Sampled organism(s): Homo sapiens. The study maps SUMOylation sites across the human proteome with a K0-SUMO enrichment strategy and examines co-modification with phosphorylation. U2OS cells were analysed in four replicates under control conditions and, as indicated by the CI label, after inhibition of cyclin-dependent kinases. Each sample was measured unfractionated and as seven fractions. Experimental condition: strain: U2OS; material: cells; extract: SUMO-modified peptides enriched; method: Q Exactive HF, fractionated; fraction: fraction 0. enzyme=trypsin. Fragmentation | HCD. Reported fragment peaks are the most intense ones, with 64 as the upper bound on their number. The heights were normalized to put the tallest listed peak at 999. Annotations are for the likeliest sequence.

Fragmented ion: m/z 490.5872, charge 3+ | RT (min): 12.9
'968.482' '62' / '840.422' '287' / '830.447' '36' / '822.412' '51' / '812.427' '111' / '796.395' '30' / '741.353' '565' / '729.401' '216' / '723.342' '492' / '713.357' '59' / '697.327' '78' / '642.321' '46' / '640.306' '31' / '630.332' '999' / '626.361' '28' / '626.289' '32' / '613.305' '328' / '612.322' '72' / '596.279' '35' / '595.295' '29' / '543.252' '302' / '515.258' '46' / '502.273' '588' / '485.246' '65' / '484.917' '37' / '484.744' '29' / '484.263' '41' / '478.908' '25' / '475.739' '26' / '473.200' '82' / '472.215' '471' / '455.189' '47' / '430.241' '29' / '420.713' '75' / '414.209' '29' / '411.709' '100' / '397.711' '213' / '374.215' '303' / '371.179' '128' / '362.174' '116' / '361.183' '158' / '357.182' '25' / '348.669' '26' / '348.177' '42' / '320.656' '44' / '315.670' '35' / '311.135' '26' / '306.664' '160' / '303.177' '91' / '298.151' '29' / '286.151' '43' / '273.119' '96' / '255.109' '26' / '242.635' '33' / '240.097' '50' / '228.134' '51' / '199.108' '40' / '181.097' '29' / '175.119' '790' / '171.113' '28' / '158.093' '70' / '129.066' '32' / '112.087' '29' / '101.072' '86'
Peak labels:
- 175.119: y(1)+ +R
- 303.177: y(2)+ +Q
- 374.215: y(3)+ +A
- 502.273: y(4)+ +Q
- 630.332: y(5)+ +Q
- 315.670: y(5)++
- 729.401: y(6)+ +V
- 830.447: y(7)+ +T
- 129.066: b(2)+ +GA
- 414.209: b(4)+ +RE
- 543.252: b(5)+ +E
- 640.306: b(6)+ +P
- 320.656: b(6)++
- 741.353: b(7)+ +T
- 371.179: b(7)++
- 840.422: b(8)+ +V
- 420.713: b(8)++
- 968.482: b(9)+ +Q
- 484.744: b(9)++
- 158.093: y(1)-NH3+
- 286.151: y(2)-NH3+
- 484.263: y(4)-H2O+
- 485.246: y(4)-NH3+
- 613.305: y(5)-NH3+
- 723.342: b(7)-H2O+
- 362.174: b(7)-H2O++
- 822.412: b(8)-H2O+
- 411.709: b(8)-H2O++
- 475.739: b(9)-H2O++
- 101.072: a(2)+
- 515.258: a(5)+
- 713.357: a(7)+
- 812.427: a(8)+
- 171.113: internal-PT-CO
- 181.097: internal-PT-H2O
- 199.108: internal-PT
- 228.134: internal-VQ
- 112.087: immonium R-NH3
Candidate: GAREEPTVQQAQR (0.99)
Modifications: none | Chemical formula: C59H100N22O22 | Calculated monoisotopic mass: 1468.7383 Da | Mass error: +1.0 ppm | Explained intensity: 77% | Bond coverage: 10 of 12 | Protein: Lethal(3)malignant brain tumor-like protein 3 (L3MBTL3, Q96JM7) | Location: 656-668 | Protein's organism: Homo sapiens | Residues the ladder does not order: G1-A2, R3-E4